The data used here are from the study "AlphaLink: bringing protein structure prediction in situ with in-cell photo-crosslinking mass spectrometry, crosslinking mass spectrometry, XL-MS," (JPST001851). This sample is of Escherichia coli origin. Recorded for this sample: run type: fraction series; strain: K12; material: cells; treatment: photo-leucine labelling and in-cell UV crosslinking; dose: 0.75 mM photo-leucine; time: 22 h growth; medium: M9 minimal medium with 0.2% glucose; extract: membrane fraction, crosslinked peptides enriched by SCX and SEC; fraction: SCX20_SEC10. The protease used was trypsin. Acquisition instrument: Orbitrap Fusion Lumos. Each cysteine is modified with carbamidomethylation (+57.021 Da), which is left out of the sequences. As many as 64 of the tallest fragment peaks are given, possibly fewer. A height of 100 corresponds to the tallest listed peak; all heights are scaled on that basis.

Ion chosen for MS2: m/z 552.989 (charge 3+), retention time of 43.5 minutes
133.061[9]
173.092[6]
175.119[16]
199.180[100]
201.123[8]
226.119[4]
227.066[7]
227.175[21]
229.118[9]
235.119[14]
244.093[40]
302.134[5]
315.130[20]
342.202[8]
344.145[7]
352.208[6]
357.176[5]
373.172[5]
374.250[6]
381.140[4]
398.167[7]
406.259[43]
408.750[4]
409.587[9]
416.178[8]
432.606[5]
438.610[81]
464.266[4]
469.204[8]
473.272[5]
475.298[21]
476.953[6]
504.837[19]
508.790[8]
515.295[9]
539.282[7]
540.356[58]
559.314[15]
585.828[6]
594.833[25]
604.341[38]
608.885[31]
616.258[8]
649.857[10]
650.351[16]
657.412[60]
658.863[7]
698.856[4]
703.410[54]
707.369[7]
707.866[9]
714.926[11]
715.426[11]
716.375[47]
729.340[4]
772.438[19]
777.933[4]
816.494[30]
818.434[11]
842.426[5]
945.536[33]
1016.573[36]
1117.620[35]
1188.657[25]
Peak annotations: 175.119: y1, 201.123: a2, 229.118: b2, 344.145: b3, 438.610: y12^3, 476.953: y13^3, 504.837: y9^2, 515.295: y14^3, 540.356: y10^2, 608.885: y11^2, 657.412: y12^2, 714.926: y13^2, 715.426: y13^2 iso1, 772.438: y14^2
Peptide call: IDDPHAAVAILRPLR (near certain)
Mods: none; Molecular formula: C74H125N23O20; Calculated mass: 1655.9471 Da; Protein: Probable cyclic di-GMP phosphodiesterase PdeK (pdeK, P37649); Residues: 541-555; Species: Escherichia coli; Neutral mass: 1655.945 Da; Stretches of unproven order: A7-L14